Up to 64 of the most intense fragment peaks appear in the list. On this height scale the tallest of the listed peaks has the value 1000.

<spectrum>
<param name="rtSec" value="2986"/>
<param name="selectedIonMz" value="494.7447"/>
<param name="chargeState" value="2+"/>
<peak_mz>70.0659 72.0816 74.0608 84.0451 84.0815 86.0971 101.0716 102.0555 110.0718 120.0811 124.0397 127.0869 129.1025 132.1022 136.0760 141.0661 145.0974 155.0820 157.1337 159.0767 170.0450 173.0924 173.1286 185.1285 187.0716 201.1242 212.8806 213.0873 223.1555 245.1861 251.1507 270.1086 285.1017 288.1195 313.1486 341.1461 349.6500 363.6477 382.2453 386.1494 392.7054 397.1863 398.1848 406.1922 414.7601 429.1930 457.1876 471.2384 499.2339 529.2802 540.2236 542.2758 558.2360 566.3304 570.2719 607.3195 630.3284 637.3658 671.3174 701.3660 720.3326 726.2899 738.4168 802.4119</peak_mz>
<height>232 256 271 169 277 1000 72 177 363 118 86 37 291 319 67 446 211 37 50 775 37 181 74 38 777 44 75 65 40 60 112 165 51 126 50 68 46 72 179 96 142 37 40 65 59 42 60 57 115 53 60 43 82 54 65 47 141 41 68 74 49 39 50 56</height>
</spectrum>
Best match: GETATM(ox)HIL [high, 99%]
Modified residues: oxidation on M6 | Calculated mass: 987.4695 Da | Precursor error: +5.4 ppm | Explained intensity: 67% | Protein match: Integrator complex subunit 1 (INTS1, Q8N201) | Protein positions: 1157-1165 | Observed mass: 987.475 Da
Ions assigned: imm. T 74.06, imm. E-H2O 84.05, imm. L/I 86.10, imm. E 102.06, imm. H 110.07, y1 132.10, TA-CO internal 145.10, TA-H2O internal 155.08, a2 159.08, TA internal 173.09, b2 187.07, HI-CO internal 223.16, y2 245.19, HI internal 251.15, b3-H2O 270.11, M(ox)H internal 285.10, b3 288.12, b4-H2O 341.15, b7-H2O^2 363.65, y3 382.25, TM(ox)H internal 386.15, y7-H2O^2 392.71, M(ox)HI internal 398.18, b8^2 429.19, ATM(ox)H internal 457.19, TM(ox)HI internal 499.23, y4 529.28, y5-CH4SO 566.33, y5 630.33, y6-CH4SO 637.37, y6 701.37, b7-H2O 726.29, y7-CH4SO 738.42, y7 802.41

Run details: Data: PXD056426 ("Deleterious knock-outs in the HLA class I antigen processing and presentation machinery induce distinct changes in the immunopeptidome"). The origin of the sample is Homo sapiens. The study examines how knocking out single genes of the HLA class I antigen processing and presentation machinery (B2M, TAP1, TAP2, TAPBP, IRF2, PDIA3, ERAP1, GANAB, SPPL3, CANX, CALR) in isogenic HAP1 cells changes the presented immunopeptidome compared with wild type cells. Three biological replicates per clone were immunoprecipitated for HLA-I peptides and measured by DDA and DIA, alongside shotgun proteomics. Conditions of this sample: strain: HAP1; material: cultured cells; extract: HLA class I immunopeptides (W6/32 immunoprecipitation). The peptides under study were measured in the absence of a protease digestion step. Measured on Q Exactive HF (HCD).